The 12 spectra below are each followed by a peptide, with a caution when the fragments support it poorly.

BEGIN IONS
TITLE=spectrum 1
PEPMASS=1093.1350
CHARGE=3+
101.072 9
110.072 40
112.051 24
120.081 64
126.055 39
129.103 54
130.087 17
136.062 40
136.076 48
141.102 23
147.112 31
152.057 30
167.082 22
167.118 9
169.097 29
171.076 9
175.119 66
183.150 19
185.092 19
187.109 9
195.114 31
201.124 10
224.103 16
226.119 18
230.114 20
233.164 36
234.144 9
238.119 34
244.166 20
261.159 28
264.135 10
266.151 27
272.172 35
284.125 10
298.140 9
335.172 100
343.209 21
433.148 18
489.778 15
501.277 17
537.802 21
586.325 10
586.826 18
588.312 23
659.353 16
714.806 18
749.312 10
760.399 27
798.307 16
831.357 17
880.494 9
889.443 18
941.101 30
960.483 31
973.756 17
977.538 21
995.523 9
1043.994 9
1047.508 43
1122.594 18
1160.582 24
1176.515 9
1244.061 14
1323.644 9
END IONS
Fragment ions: y1 175.119, immonium F 120.081, immonium Y 136.076, y11 1047.508, immonium H 110.072, a2 233.164, y10 960.483, b2 261.159, y8 760.399, internal-PPA 266.151, y12 1160.582, y6 588.312, y3 343.209, y9 889.443, internal-PPAS(ph) 433.148, y5 501.277, y7 659.353, y13 1323.644
Match: IFPPAS(ph)PVTENDADHDS(ph)YLSAETASGTPAR with an M+1 precursor
Probability: 50%
Runners-up: IFPPAS(ph)PVT(ph)ENDADHDSYLSAETASGTPAR with an M+1 precursor - 30%; IFPPASPVT(ph)ENDADHDS(ph)YLSAETASGTPAR with an M+1 precursor - 5%
The fragments leave the site open.

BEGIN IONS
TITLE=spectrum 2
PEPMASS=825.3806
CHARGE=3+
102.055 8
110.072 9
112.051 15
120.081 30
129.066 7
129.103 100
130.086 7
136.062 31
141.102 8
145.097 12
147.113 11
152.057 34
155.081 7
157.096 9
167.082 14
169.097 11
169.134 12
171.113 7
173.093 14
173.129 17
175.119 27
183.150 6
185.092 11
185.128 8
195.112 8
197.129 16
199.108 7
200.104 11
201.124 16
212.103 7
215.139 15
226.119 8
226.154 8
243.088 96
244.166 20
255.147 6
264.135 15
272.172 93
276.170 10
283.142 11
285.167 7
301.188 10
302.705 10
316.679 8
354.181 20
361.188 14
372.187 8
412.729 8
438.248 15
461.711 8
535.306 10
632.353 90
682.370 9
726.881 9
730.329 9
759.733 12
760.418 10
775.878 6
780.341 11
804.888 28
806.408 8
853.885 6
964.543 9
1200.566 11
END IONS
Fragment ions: y2 272.172, y6-H3PO4 632.353, immonium F 120.081, y1 175.119, y4-H3PO4 438.248, b13-H3PO4 1200.566, b7 780.341, y9-H3PO4 964.543, y6 730.329, b7-H3PO4 682.370, y6-H3PO4++ 316.679, b2 285.167, y2-NH3 255.147
Match: RQS(ph)SAAVSASTGDLGFKPPPS(ph)PR with an M+1 precursor
Probability: 60%
Runners-up: RQSS(ph)AAVSASTGDLGFKPPPS(ph)PR with an M+1 precursor - 30%
The fragments leave the site open.

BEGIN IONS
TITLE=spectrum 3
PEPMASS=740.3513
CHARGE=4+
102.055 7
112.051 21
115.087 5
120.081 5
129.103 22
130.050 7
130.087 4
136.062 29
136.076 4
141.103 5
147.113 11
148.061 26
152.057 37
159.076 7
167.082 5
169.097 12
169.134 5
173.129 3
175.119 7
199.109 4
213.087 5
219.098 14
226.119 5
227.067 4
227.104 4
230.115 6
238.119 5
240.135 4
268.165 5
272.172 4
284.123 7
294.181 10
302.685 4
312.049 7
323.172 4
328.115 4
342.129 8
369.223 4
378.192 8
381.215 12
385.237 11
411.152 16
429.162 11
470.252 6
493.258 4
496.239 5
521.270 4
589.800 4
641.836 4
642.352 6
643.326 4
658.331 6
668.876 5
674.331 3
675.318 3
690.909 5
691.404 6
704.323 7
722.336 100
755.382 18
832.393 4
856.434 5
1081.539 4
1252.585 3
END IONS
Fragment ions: y8 755.382, y8++ 378.192, y1 175.119, b2 159.076, y7 658.331, y9 856.434, y12++ 589.800, y11 1081.539, y2 272.172
Match: TGSPAVTPGPGHNLSAAS(ph)PPPQTPGGSQGPR with an M+1 precursor
Probability: 35%
Runners-up: TGSPAVT(ph)PGPGHNLSAASPPPQTPGGSQGPR with an M+1 precursor - 25%; TGS(ph)PAVTPGPGHNLSAASPPPQTPGGSQGPR with an M+1 precursor - 15%; TGSPAVTPGPGHNLS(ph)AASPPPQTPGGSQGPR with an M+1 precursor - 10%
The fragments leave the site open.

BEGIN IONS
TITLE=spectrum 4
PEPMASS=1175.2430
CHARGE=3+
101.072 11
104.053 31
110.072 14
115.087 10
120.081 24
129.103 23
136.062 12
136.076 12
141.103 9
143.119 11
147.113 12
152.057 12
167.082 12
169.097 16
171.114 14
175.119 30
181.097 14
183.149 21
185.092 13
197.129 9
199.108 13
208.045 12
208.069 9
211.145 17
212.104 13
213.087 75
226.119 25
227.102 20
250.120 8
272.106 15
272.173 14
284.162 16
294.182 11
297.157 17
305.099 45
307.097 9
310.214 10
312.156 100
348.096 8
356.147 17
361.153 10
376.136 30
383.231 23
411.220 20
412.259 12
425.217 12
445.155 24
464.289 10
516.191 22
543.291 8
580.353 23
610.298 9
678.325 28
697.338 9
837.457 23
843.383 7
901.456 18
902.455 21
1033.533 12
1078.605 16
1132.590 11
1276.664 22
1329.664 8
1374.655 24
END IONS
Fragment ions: y6 678.325, y12 1374.655, y6-H3PO4 580.353, y1-H2O 129.103, y12-H3PO4 1276.664, b2 171.114, immonium H 110.072, y4-H3PO4 412.259, b10 1033.533, y1 147.113, a2 143.119, immonium Q 101.072, b11 1132.590, b13-H3PO4 1329.664
Match: AVSPAVIHEEVQS(ph)PTLPDVVPEEVELPAS(ph)PVK with an M+1 precursor
Probability: 80%
Runners-up: AVSPAVIHEEVQSPT(ph)LPDVVPEEVELPAS(ph)PVK with an M+1 precursor - 10%
The fragments leave the site open.

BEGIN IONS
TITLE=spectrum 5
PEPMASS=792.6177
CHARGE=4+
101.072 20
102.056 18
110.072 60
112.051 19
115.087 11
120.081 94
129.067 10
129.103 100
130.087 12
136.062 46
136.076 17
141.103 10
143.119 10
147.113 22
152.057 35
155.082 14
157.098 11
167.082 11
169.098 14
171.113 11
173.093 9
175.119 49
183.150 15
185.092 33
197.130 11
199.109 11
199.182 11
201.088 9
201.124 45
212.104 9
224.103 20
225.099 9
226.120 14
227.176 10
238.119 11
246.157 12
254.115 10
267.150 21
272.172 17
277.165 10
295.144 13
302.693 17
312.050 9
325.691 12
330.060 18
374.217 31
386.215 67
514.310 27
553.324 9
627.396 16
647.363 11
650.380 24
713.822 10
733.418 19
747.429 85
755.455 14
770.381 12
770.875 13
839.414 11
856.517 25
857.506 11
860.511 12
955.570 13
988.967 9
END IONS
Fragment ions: immonium F 120.081, y3 386.215, immonium H 110.072, y1 175.119, a2 201.124, y4 514.310, immonium Q 101.072, immonium E 102.056, y5 627.396, y6 755.455, y8 955.570, b12-H3PO4++ 713.822
Match: DLEHRKS(ph)FDDSNLGDGPTM(ox)VTQLKPNR with an M+1 precursor
Probability: 45%
Runners-up: DLEHRKSFDDS(ph)NLGDGPTM(ox)VTQLKPNR with an M+1 precursor - 30%; DLEHRKS(ph)FDDSN(deam)LGDGPTM(ox)VTQLKPNR - 15%

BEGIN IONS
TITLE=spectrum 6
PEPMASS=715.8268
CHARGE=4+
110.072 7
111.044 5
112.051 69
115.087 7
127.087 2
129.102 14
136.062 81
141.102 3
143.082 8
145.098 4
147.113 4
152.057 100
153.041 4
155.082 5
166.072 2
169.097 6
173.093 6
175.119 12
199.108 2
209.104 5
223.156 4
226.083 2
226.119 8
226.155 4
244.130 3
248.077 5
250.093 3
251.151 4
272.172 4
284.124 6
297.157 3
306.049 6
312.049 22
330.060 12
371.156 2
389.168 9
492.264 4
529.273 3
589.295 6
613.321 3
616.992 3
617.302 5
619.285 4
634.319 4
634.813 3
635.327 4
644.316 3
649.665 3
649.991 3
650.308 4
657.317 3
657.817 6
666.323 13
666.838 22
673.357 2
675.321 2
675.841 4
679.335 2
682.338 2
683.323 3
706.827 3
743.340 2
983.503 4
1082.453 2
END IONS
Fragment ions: no ion series assigned
Match: none found

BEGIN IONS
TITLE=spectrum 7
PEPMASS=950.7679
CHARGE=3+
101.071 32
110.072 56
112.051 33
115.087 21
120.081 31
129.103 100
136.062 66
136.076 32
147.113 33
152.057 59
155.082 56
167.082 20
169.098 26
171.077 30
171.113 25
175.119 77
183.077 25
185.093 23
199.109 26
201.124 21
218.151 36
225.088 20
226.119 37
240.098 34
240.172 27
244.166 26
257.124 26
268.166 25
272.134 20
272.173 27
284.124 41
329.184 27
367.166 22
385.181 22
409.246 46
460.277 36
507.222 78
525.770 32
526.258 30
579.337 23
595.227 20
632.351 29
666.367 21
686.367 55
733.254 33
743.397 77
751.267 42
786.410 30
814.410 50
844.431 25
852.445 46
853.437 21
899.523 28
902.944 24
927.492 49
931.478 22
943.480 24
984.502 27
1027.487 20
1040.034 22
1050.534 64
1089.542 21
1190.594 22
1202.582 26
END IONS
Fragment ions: y1 175.119, y10 1050.534, immonium H 110.072, y10++ 525.770, y5 579.337, y6 666.367, b5 595.227, b2 272.134
Match: RDS(ph)GVSS(ph)PPISTPGISTPGTESPHGLR with an M+1 precursor
Probability: 45%
Runners-up: RDSGVS(ph)S(ph)PPISTPGISTPGTESPHGLR with an M+1 precursor - 10%; RDS(ph)GVS(ph)SPPISTPGISTPGTESPHGLR with an M+1 precursor - 10%
The fragments leave the site open.

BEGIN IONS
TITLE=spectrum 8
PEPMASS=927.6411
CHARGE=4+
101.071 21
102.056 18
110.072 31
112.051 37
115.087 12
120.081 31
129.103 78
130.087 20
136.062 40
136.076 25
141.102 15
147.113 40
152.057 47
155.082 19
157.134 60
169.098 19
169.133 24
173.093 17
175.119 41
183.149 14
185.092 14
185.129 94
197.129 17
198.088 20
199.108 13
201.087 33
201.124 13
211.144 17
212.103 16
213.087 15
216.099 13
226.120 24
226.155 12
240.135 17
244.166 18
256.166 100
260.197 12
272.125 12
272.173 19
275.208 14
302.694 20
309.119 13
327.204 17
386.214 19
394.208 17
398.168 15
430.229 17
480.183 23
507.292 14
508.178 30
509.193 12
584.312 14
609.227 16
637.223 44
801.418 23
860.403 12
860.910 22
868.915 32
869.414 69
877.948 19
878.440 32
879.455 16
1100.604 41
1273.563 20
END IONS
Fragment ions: b3 256.166, b2 185.129, y1-H2O 129.103, a2 157.134, y1 147.113, immonium H 110.072, internal-GAP 226.120, y7 801.418, immonium Q 101.071, internal-SGA-H2O 198.088, y1-NH3 130.087, immonium E 102.056, internal-APND 398.168, y2 275.208, internal-SGA 216.099, internal-AEA 272.125
Match: ALALAEAES(ph)QPVTES(ph)EAAHDEHEDSGAPNDAEKK with an M+1 precursor
Probability: 20%
Runners-up: ALALAEAES(ph)QPVTESEAAHDEHEDS(ph)GAPNDAEKK with an M+1 precursor - 10%; ALALAEAES(ph)QPVT(ph)ESEAAHDEHEDSGAPNDAEKK with an M+1 precursor - 10%; ALALAEAESQPVTES(ph)EAAHDEHEDS(ph)GAPNDAEKK with an M+1 precursor - 5%
The fragments leave the site open.

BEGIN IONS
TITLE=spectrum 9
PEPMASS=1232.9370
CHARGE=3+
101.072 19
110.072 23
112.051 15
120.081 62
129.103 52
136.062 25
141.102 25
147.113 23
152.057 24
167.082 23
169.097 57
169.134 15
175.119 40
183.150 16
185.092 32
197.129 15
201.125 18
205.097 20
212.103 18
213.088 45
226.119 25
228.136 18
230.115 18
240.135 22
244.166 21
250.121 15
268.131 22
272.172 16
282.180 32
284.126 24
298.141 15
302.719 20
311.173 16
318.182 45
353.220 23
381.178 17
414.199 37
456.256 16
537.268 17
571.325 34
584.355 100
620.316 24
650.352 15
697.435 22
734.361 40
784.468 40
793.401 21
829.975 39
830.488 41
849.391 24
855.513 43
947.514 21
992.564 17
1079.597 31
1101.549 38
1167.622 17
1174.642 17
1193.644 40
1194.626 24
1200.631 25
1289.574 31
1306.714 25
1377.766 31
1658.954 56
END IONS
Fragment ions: y5 584.355, y16 1658.954, y1-H2O 129.103, y8 855.513, y7 784.468, y11 1193.644, y16++ 829.975, internal-PAL 282.180, y13 1377.766, y10 1079.597, y12 1306.714, internal-DAP 284.126, internal-APAL 353.220, y1 147.113, immonium H 110.072, b3-NH3 268.131, internal-APA 240.135, y6 697.435, y2 244.166, b8-H3PO4 793.401, immonium Q 101.072, internal-ASA 230.115, internal-ASA-H2O 212.103, b2 228.136, y9 992.564, internal-PAE 298.141
Match: INGDAPS(ph)RPQT(ph)PAETLASAPALALNSHASLPSRPK with an M+1 precursor
Probability: 65%
Runners-up: INGDAPS(ph)RPQTPAET(ph)LASAPALALNSHASLPSRPK with an M+1 precursor - 10%; INGDAPS(ph)RPQTPAETLAS(ph)APALALNSHASLPSRPK with an M+1 precursor - 5%
The fragments leave the site open.

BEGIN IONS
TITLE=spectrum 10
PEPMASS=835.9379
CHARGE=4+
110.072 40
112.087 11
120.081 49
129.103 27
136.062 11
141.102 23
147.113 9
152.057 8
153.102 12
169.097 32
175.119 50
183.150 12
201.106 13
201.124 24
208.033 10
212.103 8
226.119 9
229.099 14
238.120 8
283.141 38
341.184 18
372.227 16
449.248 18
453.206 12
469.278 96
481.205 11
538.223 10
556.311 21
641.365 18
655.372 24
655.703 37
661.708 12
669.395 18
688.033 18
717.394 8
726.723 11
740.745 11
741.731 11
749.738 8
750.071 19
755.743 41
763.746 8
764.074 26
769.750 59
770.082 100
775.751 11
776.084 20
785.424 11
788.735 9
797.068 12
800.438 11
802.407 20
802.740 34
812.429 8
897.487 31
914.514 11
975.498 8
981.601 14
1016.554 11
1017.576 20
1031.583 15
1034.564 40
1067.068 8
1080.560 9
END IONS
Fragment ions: y4 469.278, internal-PAN 283.141, y8 897.487, y1-H2O 129.103, y5 556.311, b4-H3PO4 341.184, y8++ 449.248, y6 669.395, y3 372.227, b20-H3PO4++ 1031.583, y7 800.438, immonium R-NH3 112.087, b10-H3PO4 1016.554, b20++ 1080.560, y1 147.113, b18++ 975.498
Match: ASLS(ph)PRPLPDPTSPSRPLPIPANPMLSPPQK with an M+2 precursor
Probability: 40%
Runners-up: ASLSPRPLPDPTS(ph)PSRPLPIPANPMLSPPQK with an M+2 precursor - 30%; AS(ph)LSPRPLPDPTSPSRPLPIPANPMLSPPQK with an M+2 precursor - 10%; ASLSPRPLPDPTSPS(ph)RPLPIPANPMLSPPQK with an M+2 precursor - 5%
The fragments leave the site open.

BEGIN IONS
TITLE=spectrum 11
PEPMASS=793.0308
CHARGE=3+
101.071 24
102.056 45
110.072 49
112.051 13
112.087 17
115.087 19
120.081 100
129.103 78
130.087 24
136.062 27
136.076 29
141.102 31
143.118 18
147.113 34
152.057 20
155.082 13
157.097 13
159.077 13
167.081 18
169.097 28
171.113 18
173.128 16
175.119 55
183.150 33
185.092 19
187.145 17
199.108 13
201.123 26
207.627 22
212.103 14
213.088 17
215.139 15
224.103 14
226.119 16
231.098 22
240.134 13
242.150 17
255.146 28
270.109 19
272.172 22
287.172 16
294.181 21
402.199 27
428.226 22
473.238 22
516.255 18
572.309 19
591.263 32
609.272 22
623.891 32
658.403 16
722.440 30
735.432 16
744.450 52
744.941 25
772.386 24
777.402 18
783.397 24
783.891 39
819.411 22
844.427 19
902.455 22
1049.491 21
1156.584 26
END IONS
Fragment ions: y1-H2O 129.103, immonium E 102.056, y1 147.113, b5-H2O 591.263, y4-H3PO4 402.199, y2-NH3 201.123, y8-H3PO4 772.386, y1-NH3 130.087, b7 819.411, b8-H2O 902.455, y5-H3PO4 473.238, b5 609.272, b9 1049.491, y6-H3PO4 572.309, b9-H2O++ 516.255, immonium R-NH3 112.087, y3-H3PO4 287.172
Match: RLS(ph)ATPITEVADTAAEVADS(ph)AK with an M+1 precursor
Probability: 45%
Runners-up: RLSAT(ph)PITEVADTAAEVADS(ph)AK with an M+1 precursor - 45%
The fragments leave the site open.

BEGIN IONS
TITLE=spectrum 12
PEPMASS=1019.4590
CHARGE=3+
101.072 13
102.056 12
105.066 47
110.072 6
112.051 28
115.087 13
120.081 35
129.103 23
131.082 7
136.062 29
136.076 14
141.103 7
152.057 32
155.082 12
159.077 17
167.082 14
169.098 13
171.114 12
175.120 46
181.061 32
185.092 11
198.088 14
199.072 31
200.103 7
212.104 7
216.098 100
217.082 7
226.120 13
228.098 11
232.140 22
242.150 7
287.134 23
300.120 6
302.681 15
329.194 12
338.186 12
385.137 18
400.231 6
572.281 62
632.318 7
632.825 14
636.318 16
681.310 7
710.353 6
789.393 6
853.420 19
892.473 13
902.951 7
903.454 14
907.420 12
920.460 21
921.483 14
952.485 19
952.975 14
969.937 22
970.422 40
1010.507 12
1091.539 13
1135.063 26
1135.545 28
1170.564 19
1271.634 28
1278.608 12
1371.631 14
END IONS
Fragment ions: b2 216.098, y5 572.281, y1 175.120, b2-NH3 199.072, y23-H3PO4++ 1135.063, b3 287.134, y2 232.140, y24-H3PO4++ 1170.564, y18-H3PO4++ 853.420, y20-H3PO4++ 952.485, b4-NH3 385.137, internal-AS 159.077, y28-H3PO4++ 1371.631, y12-H3PO4++ M+1 632.825, internal-PS-H2O 167.082, b2-H2O 198.088, y19-H3PO4++ M+1 903.454, immonium Y 136.076, y22-H3PO4++ 1091.539, internal-AP 169.098, immonium Q 101.072, immonium E 102.056, y26-H3PO4++ 1278.608, internal-PS 185.092, internal-QA 200.103, y19-H3PO4++ 902.951, internal-PN 212.104, y12-H3PO4++ 632.318, internal-AS-CO 131.082, internal-AP-CO 141.103, y12++ 681.310, internal-SE 217.082, y14-H3PO4++ 710.353, y16-H3PO4++ 789.393
Match: SQADSEASYDVVGAASGVPSRAPNS(ph)PNEGR with an M+1 precursor
Probability: 75%
Runners-up: SQADSEASYDVVGAASGVPS(ph)RAPNSPNEGR with an M+1 precursor - 15%
The fragments leave the site open.

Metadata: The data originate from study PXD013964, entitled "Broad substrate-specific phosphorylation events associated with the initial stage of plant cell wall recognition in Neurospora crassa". The sample derives from Neurospora crassa. The proteins were cleaved with trypsin. Run on Q Exactive.